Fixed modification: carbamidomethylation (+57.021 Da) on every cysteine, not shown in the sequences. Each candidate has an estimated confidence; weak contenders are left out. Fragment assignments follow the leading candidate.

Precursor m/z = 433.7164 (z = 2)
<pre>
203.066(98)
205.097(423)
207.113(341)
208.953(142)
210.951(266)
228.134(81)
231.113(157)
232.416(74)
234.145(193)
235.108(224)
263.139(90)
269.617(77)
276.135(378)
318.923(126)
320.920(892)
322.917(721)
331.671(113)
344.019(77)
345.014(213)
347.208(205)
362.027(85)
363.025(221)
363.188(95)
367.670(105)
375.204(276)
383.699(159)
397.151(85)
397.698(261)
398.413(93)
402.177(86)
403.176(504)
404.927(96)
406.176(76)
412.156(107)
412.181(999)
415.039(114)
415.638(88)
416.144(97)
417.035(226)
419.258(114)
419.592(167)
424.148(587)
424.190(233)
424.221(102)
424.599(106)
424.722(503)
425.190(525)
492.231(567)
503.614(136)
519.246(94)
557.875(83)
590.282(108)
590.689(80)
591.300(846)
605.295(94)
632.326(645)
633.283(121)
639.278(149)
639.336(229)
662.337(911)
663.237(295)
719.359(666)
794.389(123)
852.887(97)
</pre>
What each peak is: 234.145 -> y2 +SK, 363.188 -> y3 +E, 492.231 -> y4 +E, 591.300 -> y5 +V, 662.337 -> y6 +A, 331.671 -> y6(2+), 719.359 -> y7 +G, 205.097 -> b2 +FG, 276.135 -> b3 +A, 375.204 -> b4 +V, 633.283 -> b6 +EE, 347.208 -> a4, 605.295 -> a6, 228.134 -> int GAV
Top hit: FGAVEESK, high, 99%
Modified residues: none
Chemical formula: C38H59N9O14
Theoretical neutral mass: 865.4181 Da
Precursor error: +0.1 ppm
Backbone bonds with an ion: 6 of 7
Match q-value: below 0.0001
Species: Staphylococcus aureus
Precursor neutral mass: 865.418 Da

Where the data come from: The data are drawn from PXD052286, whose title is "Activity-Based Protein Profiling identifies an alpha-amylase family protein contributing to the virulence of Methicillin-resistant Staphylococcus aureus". The sample analysed here came from Staphylococcus aureus. Recorded for this sample: strain: USA300 JE2; material: cells; medium: tryptic soy agar with 100 mM MgCl2; time: 24 h growth; extract: streptavidin enrichment of probe-labelled proteins. The digest was prepared with trypsin. The spectra come from LTQ Orbitrap, and fragmentation was by CID.